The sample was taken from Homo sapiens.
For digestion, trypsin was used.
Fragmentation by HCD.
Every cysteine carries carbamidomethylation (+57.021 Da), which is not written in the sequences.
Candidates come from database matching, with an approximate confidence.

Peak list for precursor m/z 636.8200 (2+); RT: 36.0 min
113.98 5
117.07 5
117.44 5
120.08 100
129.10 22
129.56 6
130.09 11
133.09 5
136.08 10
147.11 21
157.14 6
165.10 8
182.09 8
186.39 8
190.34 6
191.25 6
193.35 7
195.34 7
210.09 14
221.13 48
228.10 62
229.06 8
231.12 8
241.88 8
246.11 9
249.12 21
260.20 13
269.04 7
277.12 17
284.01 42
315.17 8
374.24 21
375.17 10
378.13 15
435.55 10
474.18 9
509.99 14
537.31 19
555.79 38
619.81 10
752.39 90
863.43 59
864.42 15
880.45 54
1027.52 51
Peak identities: y1 at 147.11, y2 at 260.20, y3 at 374.24, y4 at 537.31, y6 at 752.39, y7 at 880.45, y8 at 1027.52, b3 at 246.11, y1-H2O at 129.10, y1-NH3 at 130.09, y7-NH3 at 863.43, y9-H2O^2+ at 555.79, b3-H2O at 228.10, b4-H2O at 375.17, a2 at 117.07, TF-CO internal at 221.13, TF-H2O internal at 231.12, TF internal at 249.12, immonium F at 120.08, immonium Y at 136.08
Proposed sequence: GSTFQNTYNLK
Confidence: 99%
PTMs: none; Elemental formula: C56H85N15O19; Calculated monoisotopic mass: 1271.6146 Da; Explained intensity: 72%; Cleavages seen: 7 of 10; From protein: Serine/threonine-protein phosphatase 2A regulatory subunit B'' subunit alpha (PPP2R3A, Q06190); Measured neutral mass: 1271.625 Da; Residues whose order the peaks leave open: G1-T3, N6-T7